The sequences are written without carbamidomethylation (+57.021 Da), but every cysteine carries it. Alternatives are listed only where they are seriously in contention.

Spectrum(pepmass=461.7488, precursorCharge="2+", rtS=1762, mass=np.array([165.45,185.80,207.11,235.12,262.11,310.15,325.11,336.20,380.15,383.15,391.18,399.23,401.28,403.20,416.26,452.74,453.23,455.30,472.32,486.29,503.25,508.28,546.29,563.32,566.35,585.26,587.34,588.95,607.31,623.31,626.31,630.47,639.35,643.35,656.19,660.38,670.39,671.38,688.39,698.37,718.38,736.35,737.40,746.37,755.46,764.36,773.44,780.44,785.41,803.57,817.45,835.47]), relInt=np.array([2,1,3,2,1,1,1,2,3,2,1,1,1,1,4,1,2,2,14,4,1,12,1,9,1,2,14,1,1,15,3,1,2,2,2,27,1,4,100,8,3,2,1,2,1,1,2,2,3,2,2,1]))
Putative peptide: SFTDALLR - 99%
Elemental formula: C41H67N11O13 | Monoisotopic mass: 921.4920 Da | Share of listed intensity explained: 49% | Backbone bonds with an ion: 4 of 7 | Species: Periconia digitata | Measured neutral mass: 921.483 Da
Ion assignments: 401.28 -> y3, 472.32 -> y4, 587.34 -> y5, 688.39 -> y6, 455.30 -> y4-NH3, 670.39 -> y6-H2O, 817.45 -> y7-H2O, 207.11 -> a2, 452.74 -> precursor-H2O(2+)

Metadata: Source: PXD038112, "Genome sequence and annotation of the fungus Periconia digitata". Sample origin: Periconia digitata. Sample conditions: strain: Y3 (CNCM I-4278); material: mycelium. Proteolytic enzyme: trypsin. Spectra were acquired on timsTOF Pro.